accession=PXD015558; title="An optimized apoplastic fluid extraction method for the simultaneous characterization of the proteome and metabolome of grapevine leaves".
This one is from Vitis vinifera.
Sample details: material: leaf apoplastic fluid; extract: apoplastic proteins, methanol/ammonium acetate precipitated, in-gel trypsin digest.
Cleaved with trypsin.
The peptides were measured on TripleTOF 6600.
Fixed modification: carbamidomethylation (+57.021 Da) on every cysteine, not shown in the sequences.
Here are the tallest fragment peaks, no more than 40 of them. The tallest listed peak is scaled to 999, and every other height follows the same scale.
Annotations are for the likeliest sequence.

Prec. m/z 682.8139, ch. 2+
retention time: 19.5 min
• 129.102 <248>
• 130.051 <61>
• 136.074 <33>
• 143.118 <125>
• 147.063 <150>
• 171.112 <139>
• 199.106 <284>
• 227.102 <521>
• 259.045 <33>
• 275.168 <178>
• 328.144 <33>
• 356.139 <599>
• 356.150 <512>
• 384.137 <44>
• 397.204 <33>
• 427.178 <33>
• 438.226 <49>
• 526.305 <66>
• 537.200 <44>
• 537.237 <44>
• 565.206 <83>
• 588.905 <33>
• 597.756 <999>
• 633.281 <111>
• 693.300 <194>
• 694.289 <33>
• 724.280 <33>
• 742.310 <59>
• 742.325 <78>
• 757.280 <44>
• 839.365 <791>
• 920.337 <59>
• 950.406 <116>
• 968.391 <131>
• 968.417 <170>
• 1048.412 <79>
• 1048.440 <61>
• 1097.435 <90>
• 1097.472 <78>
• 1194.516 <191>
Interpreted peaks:
597.756: y10^2+
839.365: y7
356.139: internal PEE
227.102: internal PE
199.106: internal PE-28
693.300: internal PGSCYK
1194.516: y10
275.168: y2
968.417: y8
171.112: b2
143.118: a2
950.406: y8-18
633.281: y11^2+
565.206: internal PGSCY
742.325: y6
1097.472: y9
130.051: y1-17
438.226: y3
136.074: immonium Y
397.204: b4
427.178: internal APEE
724.280: y6-18
Sequences that fit:
* VAPEEPGSCYKQ, almost certain, 99%
Modifications: only the fixed ones | Chemical formula: C58H89N15O21S | Monoisotopic mass: 1363.6078 Da | Bonds covered: 8 of 11 | Measured neutral mass: 1363.613 Da | Residues the ladder does not order: G7-C9, K11-Q12